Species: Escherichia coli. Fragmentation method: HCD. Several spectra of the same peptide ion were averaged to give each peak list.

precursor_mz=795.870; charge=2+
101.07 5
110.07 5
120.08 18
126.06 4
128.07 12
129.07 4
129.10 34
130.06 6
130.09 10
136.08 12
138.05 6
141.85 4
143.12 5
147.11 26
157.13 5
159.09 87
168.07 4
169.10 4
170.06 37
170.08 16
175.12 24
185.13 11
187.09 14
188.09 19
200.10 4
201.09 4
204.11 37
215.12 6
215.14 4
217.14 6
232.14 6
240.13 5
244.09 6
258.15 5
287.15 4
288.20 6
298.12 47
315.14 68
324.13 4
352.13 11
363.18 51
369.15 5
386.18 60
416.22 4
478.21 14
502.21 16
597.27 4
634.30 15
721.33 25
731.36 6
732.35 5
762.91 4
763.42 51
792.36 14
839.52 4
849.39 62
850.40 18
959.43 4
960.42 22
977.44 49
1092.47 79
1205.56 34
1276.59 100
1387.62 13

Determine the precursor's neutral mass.
The calculation (m/z − 1.00728) × 2 returns 1589.725 Da.

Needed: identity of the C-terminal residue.
It is arginine (R).

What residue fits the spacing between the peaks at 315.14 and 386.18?
A gap of 71.04 fits alanine (A), residue mass 71.04.

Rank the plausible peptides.
  WQAIDQGASGVDMGR 0.99

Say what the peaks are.
y1 +R (175.12), y2 +G (232.14), y3 +M (363.18), y4 +D (478.21), y6 +GV (634.30), y7 +S (721.33), y8 +A (792.36), y9 +G (849.39), y10 +Q (977.44), y11 +D (1092.47), y12 +I (1205.56), y13 +A (1276.59), b2 +WQ (315.14), b3 +A (386.18), y10-H2O (959.43), y10-NH3 (960.42), y14-NH3 (1387.62), b2-NH3 (298.12), b3-NH3 (369.15), b5-NH3 (597.27), a2 (287.15), GA internal (129.07), AI-CO internal (157.13), AI internal (185.13), QA internal (200.10), DQ internal (244.09), immonium Q (101.07), immonium W (159.09), y9 M+1 (850.40)

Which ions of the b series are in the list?
b2 and b3.

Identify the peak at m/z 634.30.
m/z 634.30: y6, the last 6 residues (GVDMGR), charge 1+.